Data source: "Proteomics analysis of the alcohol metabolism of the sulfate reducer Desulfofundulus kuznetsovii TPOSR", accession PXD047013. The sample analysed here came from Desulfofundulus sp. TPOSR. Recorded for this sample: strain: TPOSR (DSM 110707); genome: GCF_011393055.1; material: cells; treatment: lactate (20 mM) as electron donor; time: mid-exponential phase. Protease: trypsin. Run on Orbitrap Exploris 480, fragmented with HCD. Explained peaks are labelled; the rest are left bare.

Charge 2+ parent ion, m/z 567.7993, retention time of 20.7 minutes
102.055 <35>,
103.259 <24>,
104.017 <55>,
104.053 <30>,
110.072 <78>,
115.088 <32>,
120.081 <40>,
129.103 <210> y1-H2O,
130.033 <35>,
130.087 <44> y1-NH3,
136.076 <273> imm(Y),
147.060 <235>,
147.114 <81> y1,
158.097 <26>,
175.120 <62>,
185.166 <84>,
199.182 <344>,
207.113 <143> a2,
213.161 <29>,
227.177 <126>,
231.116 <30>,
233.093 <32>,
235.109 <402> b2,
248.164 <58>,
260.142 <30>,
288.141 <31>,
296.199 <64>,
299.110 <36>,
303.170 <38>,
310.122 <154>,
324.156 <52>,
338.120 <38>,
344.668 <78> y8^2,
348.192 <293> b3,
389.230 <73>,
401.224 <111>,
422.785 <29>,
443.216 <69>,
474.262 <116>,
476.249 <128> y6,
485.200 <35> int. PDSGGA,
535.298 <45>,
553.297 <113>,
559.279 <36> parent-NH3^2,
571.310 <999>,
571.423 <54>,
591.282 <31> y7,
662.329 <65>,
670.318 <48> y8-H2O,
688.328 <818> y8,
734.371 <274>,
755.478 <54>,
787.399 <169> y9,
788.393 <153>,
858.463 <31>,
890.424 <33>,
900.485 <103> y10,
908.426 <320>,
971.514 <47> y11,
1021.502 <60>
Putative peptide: YALVPDSGGAGK (prob. 90%)
Formula: C50H79N13O17
Error: +10.9 ppm
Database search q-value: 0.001
From protein: N-methylhydantoinase B (SAMN02745219_00377, A0A1M6BBF4)
Residues whose order the peaks leave open: S7-G11